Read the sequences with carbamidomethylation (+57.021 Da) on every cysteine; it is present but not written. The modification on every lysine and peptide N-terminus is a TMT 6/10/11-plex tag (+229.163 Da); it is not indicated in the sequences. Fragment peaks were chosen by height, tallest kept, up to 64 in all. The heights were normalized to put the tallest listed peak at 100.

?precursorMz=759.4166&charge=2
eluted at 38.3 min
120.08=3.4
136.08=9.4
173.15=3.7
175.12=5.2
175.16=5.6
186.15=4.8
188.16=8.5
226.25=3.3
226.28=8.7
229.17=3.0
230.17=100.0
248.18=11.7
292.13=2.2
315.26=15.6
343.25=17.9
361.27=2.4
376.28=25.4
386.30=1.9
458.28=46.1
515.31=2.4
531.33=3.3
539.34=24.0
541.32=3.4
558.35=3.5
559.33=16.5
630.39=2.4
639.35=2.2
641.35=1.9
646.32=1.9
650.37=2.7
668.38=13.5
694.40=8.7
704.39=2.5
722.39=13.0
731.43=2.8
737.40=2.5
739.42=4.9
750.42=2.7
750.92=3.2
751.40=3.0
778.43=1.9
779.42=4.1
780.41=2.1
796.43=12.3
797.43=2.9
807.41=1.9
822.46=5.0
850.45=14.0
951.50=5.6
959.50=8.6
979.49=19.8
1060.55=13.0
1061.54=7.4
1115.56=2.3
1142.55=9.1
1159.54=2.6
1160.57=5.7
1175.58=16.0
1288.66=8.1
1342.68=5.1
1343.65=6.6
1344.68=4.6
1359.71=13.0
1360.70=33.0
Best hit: LDTYQEYK [99%]
Chemical formula: C64[13C]8H110N12[15N]2O21
Theoretical neutral mass: 1516.8179 Da
Error: +0.5 ppm
Bonds covered: 7 of 7
Protein: tRNA-specific adenosine deaminase 1 (ADAT1, Q9BUB4)
Position in protein: 463-470
Taxon: Homo sapiens
Neutral mass: 1516.819 Da
Fragment ions:
136.08 Imm-Y
230.17 whole tag
292.13 int. YQ
315.26 a1
343.25 b1
376.28 y1
458.28 b2
531.33 a3
539.34 y2
541.32 b3-H2O
559.33 b3
650.37 y3-H2O
668.38 y3
694.40 a4
722.39 b4
778.43 y4-H2O
779.42 y4-NH3
796.43 y4
822.46 a5
850.45 b5
951.50 a6
959.50 y5
979.49 b6
1060.55 y6
1142.55 b7
1175.58 y7

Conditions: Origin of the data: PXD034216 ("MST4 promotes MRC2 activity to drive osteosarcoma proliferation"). The sample was sourced from Homo sapiens. Sample conditions: strain: SaOS-2; material: osteosarcoma cells; tmt mix: MST4 overexpression and empty vector control, three replicates each. The proteins underwent trypsin digestion. Fragmentation by HCD; spectra measured on Orbitrap Fusion.